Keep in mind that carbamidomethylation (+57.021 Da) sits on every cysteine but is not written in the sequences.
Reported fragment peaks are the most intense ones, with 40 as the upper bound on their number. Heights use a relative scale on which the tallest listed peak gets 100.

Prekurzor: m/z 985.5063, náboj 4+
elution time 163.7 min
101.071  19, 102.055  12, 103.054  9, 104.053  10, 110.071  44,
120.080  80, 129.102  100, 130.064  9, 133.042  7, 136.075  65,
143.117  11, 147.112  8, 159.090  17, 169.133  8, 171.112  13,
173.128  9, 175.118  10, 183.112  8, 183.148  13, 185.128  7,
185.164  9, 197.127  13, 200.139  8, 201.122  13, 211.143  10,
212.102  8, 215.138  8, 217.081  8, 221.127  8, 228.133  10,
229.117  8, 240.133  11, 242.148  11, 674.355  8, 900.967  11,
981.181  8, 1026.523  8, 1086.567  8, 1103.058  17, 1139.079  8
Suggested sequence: SECTKQEQLVITFVAGYIAGVFCAIVSHPADTIVSK
Estimated confidence: 0.60
Alternatives: something unlisted [0.40]
Explained peaks:
101.071 immonium Q
102.055 immonium E
110.071 immonium H
120.080 immonium F
129.102 y1-H2O
133.042 immonium C(cam)
136.075 immonium Y
147.112 y1
215.138 y4-NH3²⁺
217.081 b2
228.133 int. VAG
242.148 int. IAG
900.967 y17²⁺
1103.058 y21²⁺
1139.079 b21-H2O²⁺

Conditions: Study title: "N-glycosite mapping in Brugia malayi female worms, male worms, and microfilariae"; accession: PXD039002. In terms of species, the sample is from Brugia malayi. Sample conditions: material: whole worms; time: adult male; treatment: PNGase F deglycosylation in 18O water; extract: total tryptic peptides (no enrichment). Proteolytic enzyme: trypsin. Acquisition instrument: Q Exactive.